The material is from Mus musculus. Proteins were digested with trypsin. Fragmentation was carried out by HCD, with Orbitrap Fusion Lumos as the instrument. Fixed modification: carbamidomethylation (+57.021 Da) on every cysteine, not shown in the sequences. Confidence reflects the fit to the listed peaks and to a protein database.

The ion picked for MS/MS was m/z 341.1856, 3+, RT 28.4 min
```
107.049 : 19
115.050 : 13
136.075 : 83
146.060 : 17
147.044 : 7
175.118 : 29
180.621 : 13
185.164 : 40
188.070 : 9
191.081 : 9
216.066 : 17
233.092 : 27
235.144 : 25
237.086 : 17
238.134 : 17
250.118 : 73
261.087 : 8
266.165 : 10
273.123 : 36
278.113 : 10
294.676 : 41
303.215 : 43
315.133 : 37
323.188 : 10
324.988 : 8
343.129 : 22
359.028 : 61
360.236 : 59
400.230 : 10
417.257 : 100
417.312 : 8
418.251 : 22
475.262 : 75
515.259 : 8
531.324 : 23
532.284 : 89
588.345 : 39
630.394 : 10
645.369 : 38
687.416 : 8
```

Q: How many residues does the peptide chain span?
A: Residue count: 7.

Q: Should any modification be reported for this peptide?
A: Yes. What should be reported: a diglycine remnant of ubiquitin on K6.

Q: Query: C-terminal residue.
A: Residue: arginine (R).

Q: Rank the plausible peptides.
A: NYVIDK[GG]R - very strong, 99%

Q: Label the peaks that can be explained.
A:
136.08,Y immonium
175.12,y1
250.12,a2
261.09,b2-NH3
278.11,b2
323.19,y4++
400.23,y2-NH3
417.26,y2
515.26,y3-NH3
532.28,y3
645.37,y4

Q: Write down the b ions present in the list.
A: b2.